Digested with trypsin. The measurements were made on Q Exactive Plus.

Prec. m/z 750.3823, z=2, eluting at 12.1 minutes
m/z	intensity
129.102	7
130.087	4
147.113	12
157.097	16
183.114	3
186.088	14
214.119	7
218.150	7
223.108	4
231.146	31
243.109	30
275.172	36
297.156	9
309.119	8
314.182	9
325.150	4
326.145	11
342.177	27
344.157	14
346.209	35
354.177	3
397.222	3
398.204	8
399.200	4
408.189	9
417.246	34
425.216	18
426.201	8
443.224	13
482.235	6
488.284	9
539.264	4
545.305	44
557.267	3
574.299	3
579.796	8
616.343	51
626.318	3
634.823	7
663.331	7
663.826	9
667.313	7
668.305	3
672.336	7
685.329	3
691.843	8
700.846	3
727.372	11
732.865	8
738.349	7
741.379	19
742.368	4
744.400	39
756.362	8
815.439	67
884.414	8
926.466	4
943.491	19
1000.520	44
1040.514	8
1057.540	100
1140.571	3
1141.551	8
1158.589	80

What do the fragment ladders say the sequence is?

The uncharged mass of the precursor at m/z 750.3823 (2+) is 1498.750 Da.

The y ions, taken from the C-terminus, build up from water plus a proton (19.018):
y1 147.113: +128.095 = K
y2 218.150: +71.037 = A
y3 275.172: +57.022 = G
y4 346.209: +71.037 = A
y5 417.246: +71.037 = A
y6 488.284: +71.038 = A
y7 545.305: +57.021 = G
y8 616.343: +71.038 = A
y9 744.400: +128.057 = Q
y10 815.439: +71.039 = A
y11 943.491: +128.052 = Q
y12 1000.520: +57.029 = G
y13 1057.540: +57.020 = G
y14 1158.589: +101.049 = T
Interval from the last y ion to the full peptide (MH+): 341.17 = a gap, left open

b series, N-terminal end first, starting from the mass of a proton (1.007):
b 157.097: +156.090 = tentatively R, or G + V, order unknown
b 214.119: +57.022 = G
b 342.177: +128.058 = Q
b 443.224: +101.047 = T
b 557.267: +114.043 = a gap consistent with N, or G + G
b 685.329: +128.062 = Q
b 756.362: +71.033 = A
b 884.414: +128.052 = Q

These singly charged ions give only part of the sequence: {156.090}GQTGGQAQAGAAAGAK.

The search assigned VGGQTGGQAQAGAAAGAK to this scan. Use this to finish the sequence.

VG accounts for the 156.090 gap (calc. 156.090).
Calculated mass 1498.749 Da; observed 1498.750 Da.

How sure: very high
Assignments:
* 129.102 = a2
* 130.087 = y1-NH3
* 147.113 = y1
* 157.097 = b2
* 186.088 = GQ internal
* 214.119 = b3
* 218.150 = y2
* 243.109 = GGQ internal
* 275.172 = y3
* 314.182 = a4
* 325.150 = b4-NH3
* 342.177 = b4
* 344.157 = GGQT internal
* 346.209 = y4
* 399.200 = QAQA internal
* 417.246 = y5
* 425.216 = b5-H2O
* 426.201 = b5-NH3
* 443.224 = b5
* 482.235 = b6-H2O
* 488.284 = y6
* 545.305 = y7
* 557.267 = b7
* 579.796 = y14^2
* 616.343 = y8
* 634.823 = y15-H2O^2
* 663.331 = y16-H2O^2
* 663.826 = y16-NH3^2
* 667.313 = b8-H2O
* 668.305 = b8-NH3
* 672.336 = y16^2
* 685.329 = b8
* 691.843 = y17-H2O^2
* 700.846 = y17^2
* 727.372 = y9-NH3
* 738.349 = b9-H2O
* 741.379 = prec-H2O^2
* 744.400 = y9
* 756.362 = b9
* 815.439 = y10
* 884.414 = b10
* 926.466 = y11-NH3
* 943.491 = y11
* 1000.520 = y12
* 1040.514 = y13-NH3
* 1057.540 = y13
* 1140.571 = y14-H2O
* 1141.551 = y14-NH3
* 1158.589 = y14